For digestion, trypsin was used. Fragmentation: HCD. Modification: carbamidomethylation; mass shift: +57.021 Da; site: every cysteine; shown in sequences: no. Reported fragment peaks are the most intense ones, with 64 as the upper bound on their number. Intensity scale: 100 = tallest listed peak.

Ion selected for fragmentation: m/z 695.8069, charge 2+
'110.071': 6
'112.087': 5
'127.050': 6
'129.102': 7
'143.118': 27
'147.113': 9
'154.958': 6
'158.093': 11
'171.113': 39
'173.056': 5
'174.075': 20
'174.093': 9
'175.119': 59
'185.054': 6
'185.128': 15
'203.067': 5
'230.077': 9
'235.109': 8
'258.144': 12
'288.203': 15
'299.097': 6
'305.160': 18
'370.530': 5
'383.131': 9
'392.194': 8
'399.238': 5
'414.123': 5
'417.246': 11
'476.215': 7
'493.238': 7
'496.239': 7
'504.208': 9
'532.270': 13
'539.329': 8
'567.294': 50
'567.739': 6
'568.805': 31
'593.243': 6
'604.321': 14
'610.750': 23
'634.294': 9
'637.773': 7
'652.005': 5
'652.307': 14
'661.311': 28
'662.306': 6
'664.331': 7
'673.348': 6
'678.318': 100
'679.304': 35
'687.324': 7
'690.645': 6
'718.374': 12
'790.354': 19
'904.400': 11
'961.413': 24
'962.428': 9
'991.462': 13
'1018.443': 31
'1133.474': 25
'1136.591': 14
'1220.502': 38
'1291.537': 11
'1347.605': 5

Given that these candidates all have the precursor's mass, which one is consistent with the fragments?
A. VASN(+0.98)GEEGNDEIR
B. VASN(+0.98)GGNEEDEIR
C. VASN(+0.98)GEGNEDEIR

B, VASN(+0.98)GGNEEDEIR.

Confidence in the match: confident
Peaks accounted for: 175.119 y1 | 171.113 b2 | 1220.502 y11 | 1018.443 y9 | 661.311 y5 | 143.118 a2 | 1133.474 y10 | 961.413 y8 | 610.750 y11²⁺ | 790.354 y6 | 288.203 y2 | 532.270 y4 | 258.144 b3 | 417.246 y3 | 1291.537 y12 | 158.093 y1-NH3 | 904.400 y7 | 230.077 internal N(+0.98)GG | 185.054 internal SN(+0.98)-H2O | 203.067 internal SN(+0.98) | 112.087 imm(R-NH3) | 399.238 y3-H2O | 173.056 internal N(+0.98)G